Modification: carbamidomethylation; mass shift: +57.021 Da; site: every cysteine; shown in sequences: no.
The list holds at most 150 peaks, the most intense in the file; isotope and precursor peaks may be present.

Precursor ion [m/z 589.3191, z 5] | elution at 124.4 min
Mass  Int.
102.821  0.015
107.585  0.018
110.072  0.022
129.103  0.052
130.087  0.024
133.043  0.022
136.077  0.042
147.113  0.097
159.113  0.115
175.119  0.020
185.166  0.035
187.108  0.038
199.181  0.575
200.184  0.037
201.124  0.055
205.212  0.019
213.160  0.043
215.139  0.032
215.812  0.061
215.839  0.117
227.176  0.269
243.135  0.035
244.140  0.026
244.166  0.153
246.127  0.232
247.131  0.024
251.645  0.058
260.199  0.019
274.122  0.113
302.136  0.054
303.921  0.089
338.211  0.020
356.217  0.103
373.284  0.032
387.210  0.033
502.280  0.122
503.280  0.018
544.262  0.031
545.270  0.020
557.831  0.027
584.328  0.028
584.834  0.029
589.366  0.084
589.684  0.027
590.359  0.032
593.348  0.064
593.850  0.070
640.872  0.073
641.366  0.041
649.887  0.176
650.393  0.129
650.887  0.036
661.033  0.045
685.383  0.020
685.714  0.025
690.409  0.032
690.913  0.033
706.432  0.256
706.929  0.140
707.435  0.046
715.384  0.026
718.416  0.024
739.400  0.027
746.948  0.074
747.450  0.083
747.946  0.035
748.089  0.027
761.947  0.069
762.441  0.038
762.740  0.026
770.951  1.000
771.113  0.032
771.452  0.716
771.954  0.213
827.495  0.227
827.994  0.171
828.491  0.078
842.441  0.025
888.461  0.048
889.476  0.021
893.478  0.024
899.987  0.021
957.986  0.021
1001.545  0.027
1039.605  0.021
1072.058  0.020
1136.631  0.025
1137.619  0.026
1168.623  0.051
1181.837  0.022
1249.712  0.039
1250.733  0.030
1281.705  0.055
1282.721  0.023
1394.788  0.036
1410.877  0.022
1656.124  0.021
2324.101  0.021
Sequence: SVDIEIAAYALLAHTLHHVSEGIPVMR (0.90)
Formula: C132H212N36O38S
Monoisotopic mass: 2941.5484 Da
Precursor error: +3.6 ppm
Backbone bonds with an ion: 10 of 26
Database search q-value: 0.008
Species: Mus musculus
Neutral mass: 2941.559 Da
What each peak is:
175.119 y1 +R
502.280 y4 +PVM
251.645 y4^2
888.461 y8
842.441 y15^2
661.033 y18^3 +ALL
715.384 y19^3 +Y
762.740 y21^3 +AA
187.108 b2 +SV
302.136 b3 +D
544.262 b5 +IE
243.135 y4-NH3^2
159.113 a2
110.072 imm. H
136.077 imm. Y
503.280 y4 isotope
545.270 b5 isotope

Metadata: Source organism: Mus musculus. Conditions of this sample: genotype: wild type; health: healthy. Proteolytic enzyme: trypsin. These are HCD spectra acquired on Q Exactive HF-X.